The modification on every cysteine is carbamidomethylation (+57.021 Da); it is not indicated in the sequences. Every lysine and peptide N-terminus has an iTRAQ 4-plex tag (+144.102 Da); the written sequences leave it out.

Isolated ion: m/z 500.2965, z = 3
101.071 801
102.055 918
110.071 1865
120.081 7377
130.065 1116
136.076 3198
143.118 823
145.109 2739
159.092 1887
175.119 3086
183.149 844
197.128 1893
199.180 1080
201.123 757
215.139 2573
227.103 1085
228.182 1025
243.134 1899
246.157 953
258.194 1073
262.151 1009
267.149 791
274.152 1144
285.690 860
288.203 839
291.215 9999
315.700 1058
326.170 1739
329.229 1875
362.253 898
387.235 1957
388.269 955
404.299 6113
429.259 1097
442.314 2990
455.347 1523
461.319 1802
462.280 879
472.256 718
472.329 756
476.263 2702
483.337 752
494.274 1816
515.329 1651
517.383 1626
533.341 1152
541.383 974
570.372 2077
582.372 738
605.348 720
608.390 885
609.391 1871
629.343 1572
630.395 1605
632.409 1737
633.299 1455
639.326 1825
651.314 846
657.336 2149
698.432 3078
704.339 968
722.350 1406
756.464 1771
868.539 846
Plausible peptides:
#1 TFTYPLDLIK | confident
Modified residues: only the fixed ones
Precursor error: -0.7 ppm
Bond coverage: 7 of 9
Organism: Mus musculus
Precursor neutral mass: 1497.868 Da
Residues the ladder does not order: F2-T3, P5-L6
Peaks accounted for: 291.215 = y1, 404.299 = y2, 517.383 = y3, 632.409 = y4, 246.157 = b1, 494.274 = b3, 657.336 = b4, 476.263 = b3-H2O, 639.326 = b4-H2O, 629.343 = a4, 326.170 = internal-PLD, 120.081 = immonium F, 136.076 = immonium Y, 145.109 = tag ion

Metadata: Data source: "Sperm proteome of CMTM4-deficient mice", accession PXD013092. The sample is from Mus musculus. Cleaved with trypsin. The peptides were measured on Q Exactive.